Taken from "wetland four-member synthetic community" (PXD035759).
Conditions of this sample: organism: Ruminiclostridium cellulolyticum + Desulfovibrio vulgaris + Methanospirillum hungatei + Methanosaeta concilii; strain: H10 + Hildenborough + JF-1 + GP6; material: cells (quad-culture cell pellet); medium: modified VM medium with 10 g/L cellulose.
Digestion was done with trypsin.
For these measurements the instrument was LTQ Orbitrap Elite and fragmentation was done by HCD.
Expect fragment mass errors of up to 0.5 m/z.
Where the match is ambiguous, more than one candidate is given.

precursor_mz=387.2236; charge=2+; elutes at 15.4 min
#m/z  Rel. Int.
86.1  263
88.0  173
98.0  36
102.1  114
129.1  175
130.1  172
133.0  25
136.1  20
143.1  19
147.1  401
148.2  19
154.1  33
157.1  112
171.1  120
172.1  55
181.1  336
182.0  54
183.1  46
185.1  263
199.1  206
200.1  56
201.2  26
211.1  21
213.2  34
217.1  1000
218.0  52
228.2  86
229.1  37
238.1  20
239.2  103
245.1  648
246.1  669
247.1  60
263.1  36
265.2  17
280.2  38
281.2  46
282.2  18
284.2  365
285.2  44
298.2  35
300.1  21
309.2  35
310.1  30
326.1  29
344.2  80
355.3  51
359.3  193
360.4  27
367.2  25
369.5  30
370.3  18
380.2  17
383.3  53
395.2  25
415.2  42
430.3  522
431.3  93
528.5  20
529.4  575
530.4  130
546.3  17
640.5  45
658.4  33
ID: DEVAIVK (very strong)
PTMs: none | Molecular formula: C34H60N8O12 | Theoretical neutral mass: 772.4331 Da | Intensity explained: 64% | Backbone bonds with an ion: 6 of 6 | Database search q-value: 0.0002 | Protein's organism: Ruminiclostridium cellulolyticum | Neutral mass: 772.433 Da
Marked peaks: {"147.1": "y1", "246.1": "y2", "359.3": "y3", "430.3": "y4", "529.4": "y5", "658.4": "y6", "245.1": "b2", "344.2": "b3", "415.2": "b4", "129.1": "y1-H2O", "228.2": "y2-H2O", "640.5": "y6-H2O", "326.1": "b3-H2O", "88.0": "a1", "217.1": "a2", "86.1": "imm. L/I", "360.4": "y3 iso1", "431.3": "y4 iso1", "530.4": "y5 iso1"}